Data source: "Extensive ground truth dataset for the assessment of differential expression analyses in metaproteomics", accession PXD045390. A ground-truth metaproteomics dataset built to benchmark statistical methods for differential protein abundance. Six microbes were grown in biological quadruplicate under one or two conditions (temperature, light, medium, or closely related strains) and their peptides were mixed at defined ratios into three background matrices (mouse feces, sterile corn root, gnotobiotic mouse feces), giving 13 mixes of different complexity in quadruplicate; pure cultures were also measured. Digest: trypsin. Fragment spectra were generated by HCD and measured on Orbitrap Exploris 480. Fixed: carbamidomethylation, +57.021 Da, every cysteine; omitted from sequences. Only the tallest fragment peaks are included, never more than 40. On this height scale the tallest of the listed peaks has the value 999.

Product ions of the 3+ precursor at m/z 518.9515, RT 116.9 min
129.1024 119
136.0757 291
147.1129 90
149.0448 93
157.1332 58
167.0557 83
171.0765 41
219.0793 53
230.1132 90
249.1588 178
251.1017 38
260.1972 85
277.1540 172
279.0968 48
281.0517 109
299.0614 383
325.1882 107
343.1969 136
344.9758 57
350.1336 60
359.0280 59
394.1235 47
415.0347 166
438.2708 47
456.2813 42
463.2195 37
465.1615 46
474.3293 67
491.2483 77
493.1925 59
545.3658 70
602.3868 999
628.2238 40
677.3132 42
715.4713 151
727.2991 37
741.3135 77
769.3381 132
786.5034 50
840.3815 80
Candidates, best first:
- YLVDYDAIGATLIK: very high, 99%
Mods: none
Formula: C73H115N15O22
Calculated monoisotopic mass: 1553.8341 Da
Intensity explained: 68%
Bonds covered: 9 of 13
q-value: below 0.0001
Measured neutral mass: 1553.833 Da
Order taken from the database: Y1-L2, V3-D4, Y5-D6, T11-L12
Peak identities: {"y1": 147.1129, "y2": 260.1972, "y4": 474.3293, "y5": 545.3658, "y6": 602.3868, "y7": 715.4713, "y8": 786.5034, "b2": 277.1540, "b4": 491.2483, "b6": 769.3381, "b7": 840.3815, "y1-H2O": 129.1024, "a2": 249.1588, "internal GAT": 230.1132, "internal DY-CO": 251.1017, "internal DY": 279.0968, "internal IGAT": 343.1969, "internal YDA": 350.1336, "internal DYD": 394.1235, "internal YDAI": 463.2195, "internal DYDA": 465.1615, "internal VDYD": 493.1925, "immonium Y": 136.0757}